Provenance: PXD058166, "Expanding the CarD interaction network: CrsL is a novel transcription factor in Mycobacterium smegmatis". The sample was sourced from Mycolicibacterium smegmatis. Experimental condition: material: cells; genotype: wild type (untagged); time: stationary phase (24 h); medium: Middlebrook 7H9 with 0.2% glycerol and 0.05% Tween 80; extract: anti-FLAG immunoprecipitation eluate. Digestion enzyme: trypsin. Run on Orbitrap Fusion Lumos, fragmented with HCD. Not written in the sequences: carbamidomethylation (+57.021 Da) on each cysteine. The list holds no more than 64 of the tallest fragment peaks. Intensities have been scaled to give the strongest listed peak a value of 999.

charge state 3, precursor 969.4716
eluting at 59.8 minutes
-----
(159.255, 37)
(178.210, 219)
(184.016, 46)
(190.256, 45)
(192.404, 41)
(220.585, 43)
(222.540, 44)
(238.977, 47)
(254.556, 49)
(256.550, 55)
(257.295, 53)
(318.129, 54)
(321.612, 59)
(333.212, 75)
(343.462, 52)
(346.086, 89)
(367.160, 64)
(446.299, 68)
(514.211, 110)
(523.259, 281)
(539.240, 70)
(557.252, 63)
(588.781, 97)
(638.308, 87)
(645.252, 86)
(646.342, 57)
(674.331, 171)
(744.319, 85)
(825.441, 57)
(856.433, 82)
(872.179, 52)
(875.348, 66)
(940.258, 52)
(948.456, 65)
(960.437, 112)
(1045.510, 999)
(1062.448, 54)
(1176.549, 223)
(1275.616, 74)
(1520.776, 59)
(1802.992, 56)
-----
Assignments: 318.129 is b(3) | 333.212 is y(3) | 446.299 is y(4) | 514.211 is int. PEGTE | 523.259 is y(10)++ | 557.252 is b(6)-H2O | 588.781 is y(11)++ | 638.308 is y(12)++ | 645.252 is int. PEGTEM | 674.331 is b(7) | 856.433 is b(9)-H2O | 948.456 is y(9) | 960.437 is y(18)++ | 1045.510 is y(10) | 1176.549 is y(11) | 1275.616 is y(12)
Best hit: TTDVTGVVTLPEGTEMVMPGDNTDISVK, 90%
Cleavages seen: 9 of 27
Protein's organism: Mycolicibacterium smegmatis
Measured neutral mass: 2905.393 Da